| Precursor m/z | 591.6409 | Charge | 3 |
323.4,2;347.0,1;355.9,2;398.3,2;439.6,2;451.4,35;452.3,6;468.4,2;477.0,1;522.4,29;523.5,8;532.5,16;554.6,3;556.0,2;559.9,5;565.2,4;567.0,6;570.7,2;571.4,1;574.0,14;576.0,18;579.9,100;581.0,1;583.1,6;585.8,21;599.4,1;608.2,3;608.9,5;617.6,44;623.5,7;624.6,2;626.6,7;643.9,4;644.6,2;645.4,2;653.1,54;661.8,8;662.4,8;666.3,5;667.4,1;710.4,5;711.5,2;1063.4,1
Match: (tmtpro)-SNC(cam)PDGQSTAK(tmtpro)
Reliability: very strong, 99%
Other contenders: none
Modifications: a TMTpro tag on the N-terminus, carbamidomethylation on C3 and a TMTpro tag on K11; Chemical formula: C60[13C]14H123N17[15N]4O26S; Precursor mass error: -0.6 ppm; Matched intensity: 60%; Bonds covered: 5 of 10; Protein's organism: Homo sapiens
Matched peaks: y1 (451.4) | y1+i (452.3) | y2 (522.4) | y2+i (523.5) | b7²⁺ (532.5) | y8²⁺ (554.6) | b8-H2O²⁺ (567.0) | b8²⁺ (576.0) | p-H2O³⁺ (585.8) | b9-H2O²⁺ (617.6) | y3 (623.5) | y3+i (624.6) | b10-H2O²⁺ (653.1) | b10²⁺ (661.8) | b3 (666.3) | b3+i (667.4) | y4 (710.4) | y4+i (711.5)

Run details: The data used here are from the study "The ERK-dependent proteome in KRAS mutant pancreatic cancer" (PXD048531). organism=Homo sapiens. The study maps ERK-dependent protein and phosphosite changes in KRAS mutant pancreatic cancer cell lines treated with the selective ERK1/2 inhibitor SCH772984 or DMSO for 1 and 24 h. Each cell line forms one TMTpro 16-plex set (quadruplicates per condition and time), fractionated by high-pH reversed phase and analysed for global proteome and Fe-NTA/TiO2-enriched phosphoproteome. Sample details: material: cultured cells; health: pancreatic ductal adenocarcinoma (KRAS mutant); extract: total peptides (global proteome); multiplexed conditions: SCH772984 1 uM vs vehicle (DMSO), 1 h and 24 h; fraction: 15. Digestion of the proteins employed trypsin. For these measurements the instrument was Orbitrap Fusion Lumos and fragmentation was done by CID. The fragment scans are low resolution (about ±0.5 m/z).